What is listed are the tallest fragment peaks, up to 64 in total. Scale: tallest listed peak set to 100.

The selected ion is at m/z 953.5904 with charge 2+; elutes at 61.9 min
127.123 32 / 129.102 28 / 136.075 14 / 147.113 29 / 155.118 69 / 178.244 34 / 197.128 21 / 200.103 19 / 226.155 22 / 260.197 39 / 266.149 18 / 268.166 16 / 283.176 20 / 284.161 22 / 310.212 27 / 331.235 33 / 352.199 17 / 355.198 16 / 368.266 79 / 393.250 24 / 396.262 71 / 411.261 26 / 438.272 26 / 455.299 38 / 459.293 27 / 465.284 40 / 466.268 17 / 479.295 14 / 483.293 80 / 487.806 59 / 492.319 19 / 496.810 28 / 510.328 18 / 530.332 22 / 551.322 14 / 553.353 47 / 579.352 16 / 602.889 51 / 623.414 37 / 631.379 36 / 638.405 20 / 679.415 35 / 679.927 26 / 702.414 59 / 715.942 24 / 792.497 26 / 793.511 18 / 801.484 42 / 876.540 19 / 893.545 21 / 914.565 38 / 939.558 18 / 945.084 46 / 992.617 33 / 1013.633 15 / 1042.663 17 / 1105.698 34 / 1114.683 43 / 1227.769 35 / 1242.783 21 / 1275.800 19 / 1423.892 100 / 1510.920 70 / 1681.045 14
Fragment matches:
a1+ 127.12
y1-H2O+ 129.10
y1+ 147.11
b1+ 155.12
int. PV 197.13
int. AQ 200.10
b2+ 226.16
y2+ 260.20
b3-NH3+ 266.15
b3+ 283.18
int. SPV 284.16
int. PVL 310.21
y3+ 331.24
int. GISP 355.20
a4+ 368.27
b4+ 396.26
int. PVLT 411.26
b9-H2O++ 438.27
a5+ 455.30
y4+ 459.29
b5-H2O+ 465.28
b5-NH3+ 466.27
b5+ 483.29
b10-H2O++ 487.81
b10++ 496.81
int. PVLTV 510.33
y5+ 530.33
b11++ 553.35
b12++ 602.89
int. PVLTVL 623.41
y6+ 631.38
b13++ 638.41
b7+ 679.42
b14-H2O++ 679.93
y7+ 702.41
b15-NH3++ 715.94
b8+ 792.50
y8+ 801.48
y18++ 876.54
b9+ 893.55
y9+ 914.57
p-NH3++ 945.08
b10+ 992.62
y10+ 1013.63
b11+ 1105.70
y11+ 1114.68
y12+ 1227.77
b13+ 1275.80
y14+ 1423.89
y15+ 1510.92
Likeliest peptide: (+26)-KAGISPVLTVLVATAQALK
Posterior probability: 0.90
PTMs: an acetaldehyde adduct on the N-terminus
Calculated monoisotopic mass: 1905.1663 Da
Neutral mass: 1905.166 Da
Order taken from the database: P6-V7

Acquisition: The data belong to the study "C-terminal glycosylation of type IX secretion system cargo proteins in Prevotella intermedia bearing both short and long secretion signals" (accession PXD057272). This one is from Prevotella intermedia ATCC 25611 = DSM 20706. Conditions of this sample: strain: ATCC 25611; medium: brain-heart infusion and tryptic soy broth with hemin, vitamin K and cysteine; time: 24 h growth. Digestion of the proteins employed trypsin. Mass spectrometer used: Orbitrap Fusion Lumos.